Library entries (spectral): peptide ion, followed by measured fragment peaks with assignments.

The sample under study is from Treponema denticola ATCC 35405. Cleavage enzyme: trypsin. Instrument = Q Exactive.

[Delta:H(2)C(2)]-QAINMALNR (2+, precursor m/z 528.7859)
120.081		66,
127.087		16 a1,
128.107		7,
129.102		87,
130.086		30,
136.076		55,
141.066		5,
143.118		4,
147.113		60,
155.082		5 b1,
157.134		7,
158.092		5 y1-17,
159.077		10,
159.113		12,
173.129		11,
175.119		28 y1,
181.097		14,
183.149		10,
185.129		8,
187.071		13,
198.124		19 a2,
201.124		5,
207.113		65,
209.092		12 b2-17,
211.144		5,
215.139		4,
226.119		20 b2,
228.134		5,
231.149		4,
235.108		54,
246.091		4,
268.165		5,
272.135		6 y2-17,
275.103		7,
276.171		17,
277.152		5,
283.144		7,
293.113		7,
294.181		100,
300.156		7,
317.129		4,
375.236		5,
402.246		6 y3,
455.262		8,
457.244		14,
472.288		25,
473.284		13 y4,
540.298		4,
541.298		5,
557.342		6,
585.373		6,
604.324		9 y5,
655.321		5 b6,
656.321		7,
672.369		12,
686.419		16,
701.336		7 y6-17,
718.367		23 y6,
729.334		5,
739.449		4,
757.457		18,
784.417		5,
831.450		13 y7,
870.541		4
ID confidence: 0.85

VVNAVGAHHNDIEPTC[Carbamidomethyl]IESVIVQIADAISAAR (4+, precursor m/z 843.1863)
120.081		20,
129.102		12,
133.043		15 imm C(cam),
136.076		8,
158.092		9 y1-17,
171.149		21 a2,
175.119		29 y1,
185.128		12 internal IA,
185.165		10 internal VI-28,
199.071		8,
199.144		13 b2,
207.113		13,
213.159		11 internal VI,
228.134		21 internal VQ,
242.150		31 internal QI,
246.127		9,
312.155		10,
313.186		12 b3,
317.193		12 y3,
327.239		14,
341.127		9 internal PTC[Carbamidomethyl]-18,
341.217		8 internal IVQ,
355.233		8,
359.137		14 internal PTC[Carbamidomethyl],
384.224		18 b4,
404.225		33 y4,
517.309		22 y5,
557.771		8 b11^2+,
588.346		62 y6,
601.263		13 internal PTC[Carbamidomethyl]IE,
670.285		14,
678.836		40 b13^2+,
703.372		47 y7,
725.468		19,
768.881		18 b15-18^2+,
769.375		21 b15-17^2+,
774.410		100 y8,
777.888		14 b15^2+,
803.393		8,
803.892		10,
812.397		20,
848.897		11 b16-18^2+,
857.900		39 b16^2+,
868.940		8,
869.445		10,
887.493		52 y9,
914.437		19 b17^2+,
974.597		8,
978.969		18 b18^2+,
997.545		8 y10-18,
998.530		16 y10-17,
1013.476		42 b19-18^2+,
1015.554		40 y10,
1022.481		11 b19^2+,
1063.009		18 b20-18^2+,
1088.608		9,
1089.615		13,
1114.622		36 y11,
1158.534		8,
1217.654		8,
1218.654		21,
1227.655		23,
1331.740		15,
1356.662		57 b13
ID confidence: 0.99

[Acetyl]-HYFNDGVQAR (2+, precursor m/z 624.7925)
120.081		17 imm F,
124.087		13,
129.066		3,
129.102		71,
130.086		24,
133.043		5,
134.071		9,
136.076		69 imm Y,
141.102		6,
143.082		3,
147.113		34,
152.082		100 a1,
155.081		5,
155.118		3,
157.061		6,
158.092		10 y1-17,
173.129		6,
175.119		45 y1,
180.077		10 b1,
183.113		5,
185.092		3,
186.123		5,
195.075		3,
197.128		3,
200.140		6 internal VQ-28,
201.086		3,
201.123		7,
217.097		5,
226.119		5,
228.134		3 internal VQ,
240.134		6,
246.156		5 y2,
248.160		9,
252.113		15,
255.108		3,
258.144		3,
265.119		7,
269.140		6,
283.143		3,
285.157		6 internal GVQ,
288.134		7,
293.113		3,
297.134		57,
310.176		14,
315.142		14 a2,
316.128		5,
325.128		10 b2-18,
343.139		22 b2,
357.187		6 y3-17,
421.710		6,
472.202		3 b3-18,
527.260		7,
530.305		50 y5,
597.384		20,
607.290		3,
618.321		3,
759.374		9 y7,
834.394		12,
889.424		6 y8-17,
906.443		42 y8,
947.477		3,
955.499		11,
1061.525		6,
1069.505		17 y9
ID confidence: 0.85

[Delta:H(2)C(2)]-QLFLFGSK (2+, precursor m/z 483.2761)
120.081		100 imm F,
127.087		21 a1,
128.107		4,
129.102		23 y1-18,
130.086		10 y1-17,
134.993		2,
136.076		5,
146.096		4,
147.113		15 y1,
155.082		2 b1,
159.091		4,
162.092		2,
166.086		14,
175.119		5,
177.102		8 internal FG-28,
183.113		2,
195.088		4,
195.149		9,
197.129		2,
199.108		2,
200.139		4,
201.123		4,
202.160		2,
205.097		11 internal FG,
216.134		5 y2-18,
223.109		12,
223.144		32,
226.119		3,
227.156		2,
229.119		2,
233.131		6,
233.165		63 internal LF-28,
234.145		13 y2,
240.170		15 a2,
244.131		2,
251.138		8 b2-17,
255.149		15,
259.180		7,
261.159		20 internal LF,
268.165		7 b2,
273.155		3 y3-18,
274.119		2 internal FGS-18,
283.144		15,
287.175		3,
290.160		2,
291.166		24 y3,
292.130		3 internal FGS,
308.171		4,
318.181		5 internal LFG,
370.174		3,
375.225		2,
380.159		4,
398.209		2 b3-17,
415.233		3 b3,
420.222		3 y4-18,
428.264		2,
438.234		26 y4,
536.285		2,
551.318		11 y5,
682.396		2,
697.442		2,
698.384		9 y6,
699.399		2,
706.425		2
ID confidence: 0.90

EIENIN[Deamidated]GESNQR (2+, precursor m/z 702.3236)
129.066		9,
129.102		9,
136.075		3,
147.113		2,
158.092		3 y1-17,
170.118		5,
175.119		19 y1,
181.061		5,
183.113		4,
197.128		42,
198.087		3,
199.072		8,
200.139		9,
209.056		2,
215.139		73 a2,
216.098		5 internal EN-28,
225.123		25 b2-18,
226.082		21 internal EN-18,
227.066		5,
243.133		18 b2,
244.093		26 internal EN,
245.076		3,
286.151		6 y2-17,
294.145		8,
302.098		3 internal N[Deamidated]GE,
303.177		6 y2,
311.168		3,
312.156		4,
326.172		3,
339.166		2 internal IEN-18,
354.166		12 b3-18,
357.177		5 internal IEN,
372.175		6 b3,
385.172		3,
400.194		4 y3-17,
405.179		4,
417.220		5 y3,
423.187		5,
441.198		4,
468.210		3 b4-18,
469.202		3,
486.216		4 b4,
487.228		4 y4-17,
504.253		25 y4,
581.294		2 b5-18,
633.294		9 y5,
658.405		3,
672.305		3 y6-18,
673.294		5 y6-17,
690.316		69 y6,
716.296		2,
759.338		6,
760.329		3,
770.306		2,
787.332		10 y7-18,
788.319		18 y7-17,
805.343		100 y7,
900.415		2 y8-18,
918.427		21 y8,
928.413		2,
1015.442		4 y9-17,
1032.470		13 y9,
1143.498		4 y10-18,
1161.514		10 y10
ID confidence: 0.99